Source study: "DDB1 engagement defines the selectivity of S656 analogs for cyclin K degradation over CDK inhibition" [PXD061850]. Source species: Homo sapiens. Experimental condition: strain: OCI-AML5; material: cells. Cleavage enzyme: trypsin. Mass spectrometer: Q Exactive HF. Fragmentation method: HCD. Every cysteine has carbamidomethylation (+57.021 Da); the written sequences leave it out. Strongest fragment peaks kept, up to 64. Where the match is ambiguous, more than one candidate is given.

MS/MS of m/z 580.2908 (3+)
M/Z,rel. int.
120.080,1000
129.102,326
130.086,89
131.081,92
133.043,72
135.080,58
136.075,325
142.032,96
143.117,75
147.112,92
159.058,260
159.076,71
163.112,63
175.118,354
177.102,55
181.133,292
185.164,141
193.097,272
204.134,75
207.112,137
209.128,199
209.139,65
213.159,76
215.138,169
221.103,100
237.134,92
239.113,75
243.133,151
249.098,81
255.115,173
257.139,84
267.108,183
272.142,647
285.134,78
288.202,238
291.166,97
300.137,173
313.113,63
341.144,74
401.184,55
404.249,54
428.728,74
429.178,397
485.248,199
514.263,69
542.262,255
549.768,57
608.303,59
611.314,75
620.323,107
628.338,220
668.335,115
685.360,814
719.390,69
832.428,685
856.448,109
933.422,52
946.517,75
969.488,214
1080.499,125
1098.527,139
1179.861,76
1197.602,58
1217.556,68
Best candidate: [Delta:H(2)C(2)]-CLELVEHFGPNELR
Confidence: 0.90
Not ruled out: none
Mods: an acetaldehyde adduct on the N-terminus | Theoretical neutral mass: 1737.8508 Da | Error: -0.2 ppm | Backbone bonds with an ion: 11 of 13 | Protein match: FAST kinase domain-containing protein 4 (TBRG4, Q969Z0) | Residues: 246-259 | Protein's organism: Homo sapiens | Observed mass: 1737.851 Da | Order not shown by the fragments: C1-L2, P10-N11
Peak annotations:
120.080 → immonium F
133.043 → immonium C(cam)
159.058 → a1
175.118 → y1
185.164 → internal LV-CO
209.128 → y3^2+
213.159 → internal LV
215.138 → internal LE-CO
239.113 → internal EH-CO
243.133 → internal LE
249.098 → internal EH-H2O
257.139 → y4-H2O^2+
267.108 → internal EH
272.142 → a2
285.134 → internal HF
288.202 → y2
300.137 → b2
341.144 → internal PNE
401.184 → a3
429.178 → b3
485.248 → y8^2+
514.263 → y4-NH3
542.262 → b4
549.768 → y9^2+
611.314 → y5-NH3
628.338 → y5
668.335 → y6-NH3
685.360 → y6
832.428 → y7
969.488 → y8
1098.527 → y9
1197.602 → y10